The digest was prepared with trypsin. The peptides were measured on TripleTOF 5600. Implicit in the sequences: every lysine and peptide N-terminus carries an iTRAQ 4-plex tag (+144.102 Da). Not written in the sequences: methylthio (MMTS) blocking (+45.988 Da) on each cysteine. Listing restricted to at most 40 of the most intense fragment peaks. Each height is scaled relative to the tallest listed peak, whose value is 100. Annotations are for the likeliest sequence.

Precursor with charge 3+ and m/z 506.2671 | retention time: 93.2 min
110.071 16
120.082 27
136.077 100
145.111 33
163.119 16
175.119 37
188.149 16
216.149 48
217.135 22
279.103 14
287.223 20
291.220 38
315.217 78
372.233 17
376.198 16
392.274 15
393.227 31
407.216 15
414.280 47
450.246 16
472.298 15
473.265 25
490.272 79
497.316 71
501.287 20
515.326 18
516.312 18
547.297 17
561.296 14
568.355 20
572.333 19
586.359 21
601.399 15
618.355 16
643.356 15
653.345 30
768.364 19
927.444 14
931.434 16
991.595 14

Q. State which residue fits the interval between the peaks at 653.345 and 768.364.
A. The difference is 115.019, which corresponds to aspartate (D), residue mass 115.027.

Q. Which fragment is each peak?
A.
* 120.08 = F immonium
* 136.08 = Y immonium
* 145.11 = cleaved tag
* 175.12 = y1
* 188.15 = a1
* 216.15 = b1
* 287.22 = a2
* 315.22 = b2
* 376.20 = y3-NH3
* 393.23 = y3
* 414.28 = b3
* 490.27 = y4
* 497.32 = b4-H2O
* 515.33 = b4
* 568.36 = b5-H2O
* 586.36 = b5
* 653.35 = y5
* 768.36 = y6
* 931.43 = y7

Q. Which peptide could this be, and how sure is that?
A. AVVTAYDYPFAR (0.99)

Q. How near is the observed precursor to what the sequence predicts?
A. Theoretical m/z 506.2687; mass error -3.2 ppm.

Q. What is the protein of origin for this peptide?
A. 3-methyl-2-oxobutanoate hydroxymethyltransferase (panB, B5ES07), residues 19 to 30.

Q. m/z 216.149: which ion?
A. m/z 216.149 represents b1, namely the first residue (A), charge 1+.

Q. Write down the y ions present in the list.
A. y1, y3, y4, y5, y6 and y7.